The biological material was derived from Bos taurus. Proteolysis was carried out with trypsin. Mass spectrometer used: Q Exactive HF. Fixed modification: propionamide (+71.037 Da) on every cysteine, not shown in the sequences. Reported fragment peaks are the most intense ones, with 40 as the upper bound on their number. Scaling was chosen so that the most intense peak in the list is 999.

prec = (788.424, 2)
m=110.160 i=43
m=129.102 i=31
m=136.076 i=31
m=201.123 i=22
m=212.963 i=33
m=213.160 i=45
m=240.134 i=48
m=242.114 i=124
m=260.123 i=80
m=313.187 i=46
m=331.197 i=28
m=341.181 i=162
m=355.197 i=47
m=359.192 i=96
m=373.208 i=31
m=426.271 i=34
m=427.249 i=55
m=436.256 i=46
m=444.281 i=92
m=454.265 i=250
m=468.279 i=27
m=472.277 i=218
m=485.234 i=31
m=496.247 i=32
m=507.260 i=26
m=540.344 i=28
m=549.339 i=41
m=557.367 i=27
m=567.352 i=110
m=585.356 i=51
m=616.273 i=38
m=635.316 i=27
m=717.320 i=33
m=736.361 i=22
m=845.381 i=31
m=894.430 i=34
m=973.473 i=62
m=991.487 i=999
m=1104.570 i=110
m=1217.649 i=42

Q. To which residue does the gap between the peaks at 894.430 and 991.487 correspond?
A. Peak-to-peak difference 97.057; matches proline (P), residue mass 97.053.

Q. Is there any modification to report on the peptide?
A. Modifications to report: none.

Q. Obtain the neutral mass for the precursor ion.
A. A neutral mass of 1574.833 Da follows from (m/z − 1.00728) × 2.

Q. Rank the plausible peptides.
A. TGTVLIPGTTQMTQK
Probability: 99%

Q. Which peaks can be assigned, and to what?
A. y1-H2O (129.102), internal-TV (201.123), internal-VL (213.160), b3-H2O (242.114), b3 (260.123), a4 (331.197), b4-H2O (341.181), b4 (359.192), a5 (444.281), b5-H2O (454.265), b5 (472.277), internal-PGTTQ (485.234), y9++ (496.247), y4 (507.260), a6 (557.367), b6-H2O (567.352), b6 (585.356), internal-PGTTQM (616.273), y5 (635.316), y6 (736.361), y8 (894.430), y9-H2O (973.473), y9 (991.487), y10 (1104.570), y11 (1217.649)

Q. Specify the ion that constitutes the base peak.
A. The peak at m/z 991.487 belongs to y9, i.e. the last 9 residues (PGTTQMTQK), charge 1+.

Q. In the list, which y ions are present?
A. y4, y5, y6, y8, y9, y10 and y11.

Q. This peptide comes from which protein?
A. medium-chain acyl-CoA ligase (ACSM3, F1MES1), residues 143 to 157.